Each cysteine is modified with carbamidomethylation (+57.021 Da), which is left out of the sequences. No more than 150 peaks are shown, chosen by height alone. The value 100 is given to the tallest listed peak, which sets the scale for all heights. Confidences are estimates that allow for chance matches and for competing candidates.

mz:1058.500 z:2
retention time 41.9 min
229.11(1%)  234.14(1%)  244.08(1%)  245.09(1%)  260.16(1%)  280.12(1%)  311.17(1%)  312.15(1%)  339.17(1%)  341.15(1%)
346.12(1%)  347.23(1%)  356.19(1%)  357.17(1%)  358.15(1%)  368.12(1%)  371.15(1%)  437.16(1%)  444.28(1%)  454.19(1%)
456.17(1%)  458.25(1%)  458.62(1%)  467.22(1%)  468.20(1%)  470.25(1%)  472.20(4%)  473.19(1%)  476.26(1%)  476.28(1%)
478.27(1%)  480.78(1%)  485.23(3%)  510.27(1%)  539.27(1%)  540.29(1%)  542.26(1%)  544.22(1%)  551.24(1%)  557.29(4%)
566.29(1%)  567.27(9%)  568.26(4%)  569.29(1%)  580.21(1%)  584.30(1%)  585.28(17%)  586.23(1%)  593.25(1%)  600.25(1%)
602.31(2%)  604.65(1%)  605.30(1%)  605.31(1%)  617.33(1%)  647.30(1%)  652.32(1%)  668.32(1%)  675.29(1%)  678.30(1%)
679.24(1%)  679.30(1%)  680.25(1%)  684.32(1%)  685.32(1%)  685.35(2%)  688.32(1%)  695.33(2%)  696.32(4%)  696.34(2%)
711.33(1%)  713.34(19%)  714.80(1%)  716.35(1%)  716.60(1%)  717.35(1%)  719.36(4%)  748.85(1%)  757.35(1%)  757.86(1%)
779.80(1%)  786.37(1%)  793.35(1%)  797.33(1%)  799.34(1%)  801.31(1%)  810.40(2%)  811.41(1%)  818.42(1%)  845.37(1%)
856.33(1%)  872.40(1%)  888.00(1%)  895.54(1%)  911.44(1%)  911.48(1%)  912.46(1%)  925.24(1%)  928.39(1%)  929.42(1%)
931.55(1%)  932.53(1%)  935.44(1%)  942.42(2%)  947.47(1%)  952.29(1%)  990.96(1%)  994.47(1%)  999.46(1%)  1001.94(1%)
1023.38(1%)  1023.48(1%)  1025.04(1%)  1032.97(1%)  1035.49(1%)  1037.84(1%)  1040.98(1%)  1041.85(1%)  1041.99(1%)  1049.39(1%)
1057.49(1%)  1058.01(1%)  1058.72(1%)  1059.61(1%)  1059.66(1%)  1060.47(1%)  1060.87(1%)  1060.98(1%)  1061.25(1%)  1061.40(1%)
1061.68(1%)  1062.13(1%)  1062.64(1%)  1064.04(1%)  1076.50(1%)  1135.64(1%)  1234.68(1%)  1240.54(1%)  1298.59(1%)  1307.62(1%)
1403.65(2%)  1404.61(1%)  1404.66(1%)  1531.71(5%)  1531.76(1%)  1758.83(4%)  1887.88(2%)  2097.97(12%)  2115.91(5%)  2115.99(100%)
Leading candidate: EVENIQPTEEEVNEEISK
Assignment confidence: high
Modifications: none; Monoisotopic mass: 2114.9855 Da
Matched peaks:
347.23	y3
358.15	b3
454.19	b4-H2O
472.20	b4
476.26	y4
557.29	a5
567.27	b5-H2O
568.26	b5-NH3
585.28	b5
605.31	y5
685.35	a6
695.33	b6-H2O
696.32	b6-NH3
713.34	b6
719.36	y6
757.35	y13-H2O²⁺
810.40	b7
811.41	b7 13C
818.42	y7
911.44	b8
935.44	y16-H2O²⁺
947.47	y8
1076.50	y9
1403.65	y12
1404.66	y12 13C
1531.71	y13
1758.83	y15
1887.88	y16
2115.99	p

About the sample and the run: Enzymatic digestion was performed using trypsin.